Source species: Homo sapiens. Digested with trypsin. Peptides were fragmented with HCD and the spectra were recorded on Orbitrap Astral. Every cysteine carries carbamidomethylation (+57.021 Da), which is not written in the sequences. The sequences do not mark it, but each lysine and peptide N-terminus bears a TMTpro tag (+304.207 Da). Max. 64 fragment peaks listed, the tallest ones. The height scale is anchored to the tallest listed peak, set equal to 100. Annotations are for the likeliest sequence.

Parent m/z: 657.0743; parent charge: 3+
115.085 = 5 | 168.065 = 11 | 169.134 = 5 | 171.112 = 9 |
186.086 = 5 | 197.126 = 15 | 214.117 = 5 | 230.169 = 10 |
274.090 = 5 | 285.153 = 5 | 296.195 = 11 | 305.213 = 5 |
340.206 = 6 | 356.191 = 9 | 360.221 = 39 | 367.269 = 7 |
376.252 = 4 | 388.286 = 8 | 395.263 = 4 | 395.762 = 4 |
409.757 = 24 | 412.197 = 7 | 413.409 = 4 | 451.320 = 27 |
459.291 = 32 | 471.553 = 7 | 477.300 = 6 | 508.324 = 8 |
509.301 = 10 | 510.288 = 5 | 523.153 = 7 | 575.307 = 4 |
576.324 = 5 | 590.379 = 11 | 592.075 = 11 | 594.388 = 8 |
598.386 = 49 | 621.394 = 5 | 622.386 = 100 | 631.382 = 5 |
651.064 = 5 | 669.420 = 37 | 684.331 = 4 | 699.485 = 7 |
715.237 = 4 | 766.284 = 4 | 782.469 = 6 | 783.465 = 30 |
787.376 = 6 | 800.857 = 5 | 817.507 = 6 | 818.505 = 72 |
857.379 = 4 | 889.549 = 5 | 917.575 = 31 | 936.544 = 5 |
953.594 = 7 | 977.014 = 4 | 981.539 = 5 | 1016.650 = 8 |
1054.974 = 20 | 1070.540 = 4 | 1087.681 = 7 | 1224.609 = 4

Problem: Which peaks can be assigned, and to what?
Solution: y1 +K (451.320) | y2 +F (598.386) | y3 +A (669.420) | y4 +N (783.465) | b2 +FG (509.301) | b3 +I (622.386) | b5 +PV (818.505) | b6 +V (917.575) | b7 +V (1016.650) | b8 +A (1087.681) | y6-NH3 (936.544) | a3 (594.388) | prec-H2O^3+ (651.064) | int. PV-CO (169.134) | int. GI (171.112) | int. NA (186.086) | int. PV (197.126) | int. VN (214.117) | int. AVN (285.153) | int. PVV (296.195) | int. AVNA (356.191) | int. PVVV (395.263) | cleaved tag (305.213)

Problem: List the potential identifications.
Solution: FGIPVVVAVNAFK
Confidence in the match: 0.99

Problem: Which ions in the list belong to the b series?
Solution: b2, b3, b5, b6, b7 and b8.